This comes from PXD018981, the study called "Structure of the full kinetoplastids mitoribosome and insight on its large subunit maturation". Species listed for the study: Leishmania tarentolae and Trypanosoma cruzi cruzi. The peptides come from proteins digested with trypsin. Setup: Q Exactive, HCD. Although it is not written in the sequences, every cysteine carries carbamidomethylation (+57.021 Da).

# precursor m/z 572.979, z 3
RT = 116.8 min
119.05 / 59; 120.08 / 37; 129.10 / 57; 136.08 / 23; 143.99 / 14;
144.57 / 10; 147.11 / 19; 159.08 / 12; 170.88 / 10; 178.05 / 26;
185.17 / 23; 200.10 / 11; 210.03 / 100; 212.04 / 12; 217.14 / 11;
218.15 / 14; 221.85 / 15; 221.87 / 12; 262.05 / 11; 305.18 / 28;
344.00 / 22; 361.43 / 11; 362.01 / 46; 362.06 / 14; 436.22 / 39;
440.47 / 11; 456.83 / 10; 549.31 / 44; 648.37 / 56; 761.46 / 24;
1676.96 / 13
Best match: AQKAELEDALVLMSAK
Confidence in the match: 0.99
PTMs: none
Elemental formula: C74H129N19O25S
Calculated mass: 1715.9128 Da
Intensity explained: 37%
Species: Leishmania tarentolae
Neutral mass: 1715.915 Da
Labelled peaks: {"129.10": "y_1-H2O+", "648.37": "y_6+", "549.31": "y_5+", "436.22": "y_4+", "305.18": "y_3+", "761.46": "y_7+", "147.11": "y_1+", "218.15": "y_2+", "200.10": "b_2+"}